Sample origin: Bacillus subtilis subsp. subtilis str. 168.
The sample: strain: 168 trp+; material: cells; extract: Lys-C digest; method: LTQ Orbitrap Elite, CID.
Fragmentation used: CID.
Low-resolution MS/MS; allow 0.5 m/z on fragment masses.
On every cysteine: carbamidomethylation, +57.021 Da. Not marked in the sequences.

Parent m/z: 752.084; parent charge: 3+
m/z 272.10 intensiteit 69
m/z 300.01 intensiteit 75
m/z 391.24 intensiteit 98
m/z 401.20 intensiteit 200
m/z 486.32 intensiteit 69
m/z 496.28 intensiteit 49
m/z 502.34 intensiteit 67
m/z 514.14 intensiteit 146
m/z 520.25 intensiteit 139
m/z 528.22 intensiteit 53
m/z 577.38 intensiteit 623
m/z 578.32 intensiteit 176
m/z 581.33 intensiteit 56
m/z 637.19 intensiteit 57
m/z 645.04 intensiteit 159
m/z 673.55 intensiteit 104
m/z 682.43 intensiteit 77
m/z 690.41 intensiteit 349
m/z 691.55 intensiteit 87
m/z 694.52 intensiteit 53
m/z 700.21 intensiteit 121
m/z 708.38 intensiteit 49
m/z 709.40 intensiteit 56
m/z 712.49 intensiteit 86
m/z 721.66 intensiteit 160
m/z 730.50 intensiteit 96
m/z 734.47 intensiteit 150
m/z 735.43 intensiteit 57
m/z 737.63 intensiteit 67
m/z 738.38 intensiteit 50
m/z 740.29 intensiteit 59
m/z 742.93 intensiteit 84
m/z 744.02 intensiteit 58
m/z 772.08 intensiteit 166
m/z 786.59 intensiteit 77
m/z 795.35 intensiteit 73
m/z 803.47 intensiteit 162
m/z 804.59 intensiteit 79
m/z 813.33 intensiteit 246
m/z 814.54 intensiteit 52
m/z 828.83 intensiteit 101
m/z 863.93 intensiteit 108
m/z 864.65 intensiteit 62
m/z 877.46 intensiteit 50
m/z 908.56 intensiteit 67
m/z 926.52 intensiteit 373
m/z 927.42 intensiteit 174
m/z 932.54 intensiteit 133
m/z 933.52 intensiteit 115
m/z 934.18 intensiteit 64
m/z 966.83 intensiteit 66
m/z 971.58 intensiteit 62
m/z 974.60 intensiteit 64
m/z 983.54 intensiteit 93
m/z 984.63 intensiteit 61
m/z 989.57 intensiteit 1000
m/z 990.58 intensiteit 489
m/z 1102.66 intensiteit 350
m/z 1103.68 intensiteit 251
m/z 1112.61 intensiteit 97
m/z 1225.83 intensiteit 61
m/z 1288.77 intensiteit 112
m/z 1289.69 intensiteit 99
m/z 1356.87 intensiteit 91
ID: ELADVALTPEGLAGMIK[Carbamyl]LIEK
Assignment confidence: high
Modified residues: carbamylation on K17
Elemental formula: C100H172N24O32S
Share of listed intensity explained: 31%
From protein: Aspartyl/glutamyl-tRNA(Asn/Gln) amidotransferase subunit B (gatB, O30509)
Taxon: Bacillus subtilis
Order taken from the database: E1-V5, P9-E10, G11-A13, G14-M15, E20-K21
Annotation:
ion	m/z
a4	401.20
y4	502.34
b10^2	520.25
b5	528.22
b6-18	581.33
y5	673.55
b7-18	694.52
b7 or y13-18^2	712.49
y13^2	721.66
y14^2	772.08
y6	786.59
b8-18	795.35
b8	813.33
y15^2	828.83
y16^2	863.93
y8	974.60
b19^2	989.57